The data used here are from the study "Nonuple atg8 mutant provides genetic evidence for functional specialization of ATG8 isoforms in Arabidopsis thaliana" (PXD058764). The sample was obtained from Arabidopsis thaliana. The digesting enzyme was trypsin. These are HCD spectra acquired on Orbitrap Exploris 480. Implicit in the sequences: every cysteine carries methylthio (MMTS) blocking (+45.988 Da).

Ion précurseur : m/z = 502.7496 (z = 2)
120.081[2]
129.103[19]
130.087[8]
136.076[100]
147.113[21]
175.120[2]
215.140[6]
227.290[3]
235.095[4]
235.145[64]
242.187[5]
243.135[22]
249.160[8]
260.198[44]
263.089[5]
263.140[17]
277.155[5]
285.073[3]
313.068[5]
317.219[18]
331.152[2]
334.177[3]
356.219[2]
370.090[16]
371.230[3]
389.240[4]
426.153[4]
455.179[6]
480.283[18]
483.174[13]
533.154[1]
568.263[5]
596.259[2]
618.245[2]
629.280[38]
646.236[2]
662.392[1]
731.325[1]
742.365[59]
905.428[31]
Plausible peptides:
1. VYICYGLK (firm)
Modified residues: only the fixed ones; Calculated mass: 1003.4871 Da; Error: -2.4 ppm; Explained intensity: 88%; Bond coverage: 7 of 7; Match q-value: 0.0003; Order taken from the database: none
Peak annotations: {"129.103": "y1-H2O", "130.087": "y1-NH3", "136.076": "imm. Y", "147.113": "y1", "235.095": "internal-IC-CO", "235.145": "a2", "242.187": "y2-H2O", "249.160": "internal-YI-CO", "260.198": "y2", "263.089": "internal-IC", "263.140": "b2", "277.155": "internal-YI", "285.073": "internal-CY-CO", "313.068": "internal-CY", "317.219": "y3", "334.177": "internal-YGL", "370.090": "internal-CYG", "426.153": "internal-YIC", "480.283": "y4", "483.174": "internal-ICYG", "629.280": "y5", "742.365": "y6", "905.428": "y7"}